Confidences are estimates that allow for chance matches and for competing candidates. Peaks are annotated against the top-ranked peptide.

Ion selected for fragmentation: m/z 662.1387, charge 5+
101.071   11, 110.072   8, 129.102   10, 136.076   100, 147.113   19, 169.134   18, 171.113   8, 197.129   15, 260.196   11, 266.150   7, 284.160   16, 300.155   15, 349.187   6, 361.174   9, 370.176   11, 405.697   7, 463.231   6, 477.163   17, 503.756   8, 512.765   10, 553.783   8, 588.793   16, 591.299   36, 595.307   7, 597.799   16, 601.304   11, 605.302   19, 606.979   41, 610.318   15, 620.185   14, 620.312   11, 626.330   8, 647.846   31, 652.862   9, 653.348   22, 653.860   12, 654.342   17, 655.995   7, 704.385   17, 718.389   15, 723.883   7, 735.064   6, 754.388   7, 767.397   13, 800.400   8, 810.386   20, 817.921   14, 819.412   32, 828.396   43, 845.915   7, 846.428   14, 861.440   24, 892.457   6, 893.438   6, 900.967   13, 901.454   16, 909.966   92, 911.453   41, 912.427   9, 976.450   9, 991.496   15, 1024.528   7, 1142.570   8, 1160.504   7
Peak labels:
m/z 136.076: Imm-Y
m/z 909.966: y16++
m/z 828.396: b7
m/z 606.979: y16+++
m/z 861.440: y15++
m/z 810.386: b7-H2O
m/z 147.113: y1
m/z 169.134: internal PV-CO
m/z 654.342: b12-H2O++
m/z 597.799: b11-H2O++
m/z 284.160: internal PVS
m/z 901.454: y16-NH3++
m/z 991.496: y17++
m/z 610.318: y10++
m/z 197.129: internal PV
m/z 817.921: y14++
m/z 767.397: y13++
m/z 900.967: y16-H2O++
m/z 101.071: Imm-Q
m/z 370.176: b6-H2O++
m/z 129.102: y1-H2O
m/z 512.765: b9++
m/z 503.756: b9-H2O++
m/z 110.072: Imm-H
m/z 800.400: a7
m/z 626.330: y5
m/z 553.783: y9++
m/z 1142.570: b21-H2O++
m/z 723.883: y12++
m/z 405.697: b7-H2O++
m/z 754.388: y6
m/z 1024.528: b9
m/z 266.150: internal PVS-H2O
m/z 463.231: b8++
Proposed sequence: EQRQQSAPVSTLYPSTSNLLTNHQHEGRK, 99%
Precursor mass error: +2.1 ppm
Cleavages seen: 14 of 28
Residues the ladder does not order: E1-A7, S10-L12, N18-L19, T21-H23, H25-R28

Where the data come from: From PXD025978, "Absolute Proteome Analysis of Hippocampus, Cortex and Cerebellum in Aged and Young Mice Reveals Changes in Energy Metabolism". Source species: Mus musculus. Peptides were generated by digestion with trypsin. Fragment spectra were generated by HCD and measured on Q Exactive HF.